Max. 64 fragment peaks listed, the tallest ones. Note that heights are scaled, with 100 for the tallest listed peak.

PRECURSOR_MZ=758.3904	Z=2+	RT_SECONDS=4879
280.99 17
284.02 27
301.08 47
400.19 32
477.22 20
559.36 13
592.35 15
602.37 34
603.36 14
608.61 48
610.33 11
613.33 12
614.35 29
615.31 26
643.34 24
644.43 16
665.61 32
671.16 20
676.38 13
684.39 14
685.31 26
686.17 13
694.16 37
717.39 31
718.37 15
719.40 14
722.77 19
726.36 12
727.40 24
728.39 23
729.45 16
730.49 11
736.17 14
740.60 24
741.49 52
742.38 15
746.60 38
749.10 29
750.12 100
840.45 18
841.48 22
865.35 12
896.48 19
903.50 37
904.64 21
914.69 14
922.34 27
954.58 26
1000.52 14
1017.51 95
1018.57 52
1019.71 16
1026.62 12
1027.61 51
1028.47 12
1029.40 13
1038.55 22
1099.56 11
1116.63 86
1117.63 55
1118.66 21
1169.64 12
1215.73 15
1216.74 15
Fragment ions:
ion	m/z
y5	602.37
y6	717.39
y7	903.50
y8	1017.51
y9	1116.63
y10	1215.73
y10^2+	608.61
y11^2+	665.61
b2	301.08
b3	400.19
b5	613.33
y8-NH3	1000.52
y9-NH3	1099.56
b2-NH3	284.02
b7-H2O	896.48
y5 13C	603.36
y6 13C	718.37
y7 13C	904.64
y8 13C	1018.57
y9 13C	1117.63
Candidate peptides: {"WNVVNWDEVAKR": "near certain, 99%"}
Molecular formula: C69H102N20O19 | Calculated monoisotopic mass: 1514.7630 Da | Mass error: +2.1 ppm | Bond coverage: 7 of 11 | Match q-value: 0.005 | Protein match: Superoxide dismutase (HNR31_000242, A0A7W0BXE2) | Location: 186-197 | Observed mass: 1514.766 Da | Termini: one end was not made by the enzyme | Residues whose order the peaks leave open: E8-R12

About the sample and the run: Sample organism: Thermaerobacillus caldiproteolyticus. Culture supernatant after 12 h at 55°C in casein medium; proteins precipitated with TCA/acetone, denatured in guanidine-HCl, reduced, alkylated, trypsin digested, ZipTip C18 desalted; LC-MS/MS on LTQ Orbitrap Elite. Recorded for this sample: strain: 1A02591; material: culture supernatant (secretome); medium: casein medium (0.3% casein, 0.2% yeast extract, artificial seawater, pH 7.5); time: 12 h growth at 55°C; extract: TCA/acetone precipitated proteins, trypsin digest; genome: JAEILW000000000. Cleavage enzyme: trypsin. For these measurements the instrument was LTQ Orbitrap Elite and fragmentation was done by CID. MS2 resolution: low (0.5 m/z tolerance).